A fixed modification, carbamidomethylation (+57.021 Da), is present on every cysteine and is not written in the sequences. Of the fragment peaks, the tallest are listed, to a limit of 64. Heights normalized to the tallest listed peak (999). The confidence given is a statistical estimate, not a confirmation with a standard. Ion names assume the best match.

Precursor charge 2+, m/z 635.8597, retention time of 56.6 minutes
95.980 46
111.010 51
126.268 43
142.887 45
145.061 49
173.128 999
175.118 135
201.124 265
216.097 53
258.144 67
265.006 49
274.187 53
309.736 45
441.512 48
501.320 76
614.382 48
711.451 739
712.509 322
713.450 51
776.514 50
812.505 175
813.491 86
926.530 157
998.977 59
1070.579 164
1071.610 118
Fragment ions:
| m/z | ion |
|---|---|
| 175.118 | y1+ |
| 274.187 | y2+ |
| 501.320 | y4+ |
| 711.451 | y6+ |
| 812.505 | y7+ |
| 926.530 | y8+ |
| 1070.579 | y10+ |
| 201.124 | b2+ |
| 258.144 | b3+ |
| 173.128 | a2+ |
| 145.061 | int GS |
| 216.097 | int NT |
Best candidate: SLGSNTPINIVR
Posterior probability: 0.99
Modified residues: none
Formula: C54H95N17O18
Precursor error: +0.6 ppm
Explained intensity: 73%
Bond coverage: 8 of 11
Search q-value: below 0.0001
Protein: Small ribosomal subunit protein uS5 (rpsE, P66581)
Position in protein: 126-137
Taxon: Streptococcus pneumoniae
Measured neutral mass: 1269.705 Da

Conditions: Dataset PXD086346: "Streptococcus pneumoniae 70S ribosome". Organism: Streptococcus pneumoniae TIGR4. Experimental condition: strain: TIGR4; material: purified 70S ribosome; extract: in-gel trypsin digest, three gel slices. For digestion, trypsin was used. Data acquired on Q Exactive HF.